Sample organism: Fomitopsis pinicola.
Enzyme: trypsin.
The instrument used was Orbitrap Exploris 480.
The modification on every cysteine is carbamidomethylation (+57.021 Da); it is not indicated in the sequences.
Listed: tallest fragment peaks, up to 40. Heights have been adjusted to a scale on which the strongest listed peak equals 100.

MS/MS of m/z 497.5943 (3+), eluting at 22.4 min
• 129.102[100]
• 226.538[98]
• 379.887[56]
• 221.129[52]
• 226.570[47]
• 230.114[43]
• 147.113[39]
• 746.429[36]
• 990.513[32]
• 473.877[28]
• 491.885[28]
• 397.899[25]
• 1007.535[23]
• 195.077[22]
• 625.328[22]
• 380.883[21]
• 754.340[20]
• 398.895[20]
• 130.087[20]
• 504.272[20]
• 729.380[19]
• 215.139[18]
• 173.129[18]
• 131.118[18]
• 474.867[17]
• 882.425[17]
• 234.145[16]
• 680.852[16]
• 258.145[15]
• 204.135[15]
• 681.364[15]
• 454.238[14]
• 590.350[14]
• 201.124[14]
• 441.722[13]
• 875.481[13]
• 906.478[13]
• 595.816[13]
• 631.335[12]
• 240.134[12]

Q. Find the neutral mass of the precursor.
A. 1489.761 Da, where the mass equals 3 times (m/z − 1.00728).

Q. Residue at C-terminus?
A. K (lysine).

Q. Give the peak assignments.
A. 147.113 [y1] | 234.145 [y2] | 590.350 [y5] | 875.481 [y8] | 990.513 [y9] | 595.816 [y11 2+] | 631.335 [y12 2+] | 230.114 [b2] | 129.102 [y1-H2O] | 130.087 [y1-NH3]

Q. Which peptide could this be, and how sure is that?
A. TQASLDEGVEKVSK
Est. probability: 0.99